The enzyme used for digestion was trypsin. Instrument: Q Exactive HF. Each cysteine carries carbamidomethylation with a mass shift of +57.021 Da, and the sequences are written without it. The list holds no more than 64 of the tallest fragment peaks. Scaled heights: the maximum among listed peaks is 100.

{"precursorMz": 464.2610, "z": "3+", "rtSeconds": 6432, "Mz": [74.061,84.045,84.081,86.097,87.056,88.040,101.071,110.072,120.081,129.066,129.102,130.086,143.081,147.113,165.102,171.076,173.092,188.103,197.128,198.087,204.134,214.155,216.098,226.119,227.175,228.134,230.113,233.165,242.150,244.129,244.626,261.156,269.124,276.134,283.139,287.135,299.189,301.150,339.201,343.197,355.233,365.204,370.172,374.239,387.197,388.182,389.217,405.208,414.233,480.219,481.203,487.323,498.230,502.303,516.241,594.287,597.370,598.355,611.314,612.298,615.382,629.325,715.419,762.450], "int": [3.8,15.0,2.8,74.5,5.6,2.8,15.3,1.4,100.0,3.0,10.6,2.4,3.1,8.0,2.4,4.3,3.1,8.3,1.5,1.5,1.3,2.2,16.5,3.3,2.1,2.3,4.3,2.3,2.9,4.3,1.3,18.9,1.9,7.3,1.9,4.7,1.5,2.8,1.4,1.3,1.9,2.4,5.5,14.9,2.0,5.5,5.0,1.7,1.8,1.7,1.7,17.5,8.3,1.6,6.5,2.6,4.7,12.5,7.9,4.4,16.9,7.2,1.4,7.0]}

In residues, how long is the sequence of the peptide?
The peptide is 12 residues long.

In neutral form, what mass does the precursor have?
Result 1389.761 Da; calc: (m/z − 1.00728) × 3.

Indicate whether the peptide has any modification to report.
No modification to report.

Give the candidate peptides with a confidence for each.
{"NTATQLFQLLNK": 0.99}

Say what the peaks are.
y1 2+ at 74.061 | imm. Q-NH3 at 84.045 | imm. K-NH3 at 84.081 | imm. L/I at 86.097 | a1 at 87.056 | imm. Q at 101.071 | imm. F at 120.081 | y1-H2O at 129.102 | y1-NH3 at 130.086 | y1 at 147.113 | internal TA at 173.092 | a2 at 188.103 | b2-H2O at 198.087 | internal QL-CO at 214.155 | b2 at 216.098 | internal LL at 227.175 | internal LN at 228.134 | internal TQ at 230.113 | internal QL at 242.150 | y2-NH3 at 244.129 | y2 at 261.156 | b3-H2O at 269.124 | internal FQ at 276.134 | internal ATQ-H2O at 283.139 | b3 at 287.135 | internal ATQ at 301.150 | internal TQL at 343.197 | internal QLL at 355.233 | b4-H2O at 370.172 | y3 at 374.239 | b4 at 388.182 | internal QLF at 389.217 | internal ATQL at 414.233 | y4 at 487.323 | b5-H2O at 498.230 | y8 2+ at 502.303 | b5 at 516.241 | y5-NH3 at 598.355 | b6-H2O at 611.314 | b6-NH3 at 612.298 | y5 at 615.382 | b6 at 629.325 | y6 at 762.450